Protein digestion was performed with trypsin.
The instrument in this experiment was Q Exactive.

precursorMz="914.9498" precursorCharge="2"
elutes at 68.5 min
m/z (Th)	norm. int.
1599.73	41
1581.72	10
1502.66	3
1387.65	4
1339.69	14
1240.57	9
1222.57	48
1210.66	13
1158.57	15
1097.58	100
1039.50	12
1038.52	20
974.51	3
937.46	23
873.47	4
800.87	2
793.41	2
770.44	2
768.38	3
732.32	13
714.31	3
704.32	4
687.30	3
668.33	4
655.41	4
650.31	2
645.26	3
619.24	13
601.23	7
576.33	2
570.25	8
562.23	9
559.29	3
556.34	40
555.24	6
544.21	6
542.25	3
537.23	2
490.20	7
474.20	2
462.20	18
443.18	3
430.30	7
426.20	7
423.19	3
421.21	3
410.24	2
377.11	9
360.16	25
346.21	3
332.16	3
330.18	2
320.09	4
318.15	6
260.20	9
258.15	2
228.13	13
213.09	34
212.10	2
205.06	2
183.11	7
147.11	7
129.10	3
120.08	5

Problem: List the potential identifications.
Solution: GDM[Oxidation]GIEIPTEDVPLAQK (99%)

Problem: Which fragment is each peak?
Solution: y1-H2O = 129.10; y1 = 147.11; y2-NH3 = 258.15; M[Oxidation]GI internal = 318.15; b3 = 320.09; y3 = 346.21; b4 = 377.11; PLAQ internal = 410.24; b5-CH4SO = 426.20; PTED internal = 443.18; a5 = 462.20; b5 = 490.20; b6-CH4SO = 555.24; y5 = 556.34; b6-H2O = 601.23; b6 = 619.24; y6 = 655.41; b7-CH4SO = 668.33; b7-H2O = 714.31; b7 = 732.32; y7 = 770.44; y10 = 1097.58; y11 = 1210.66; y12 = 1339.69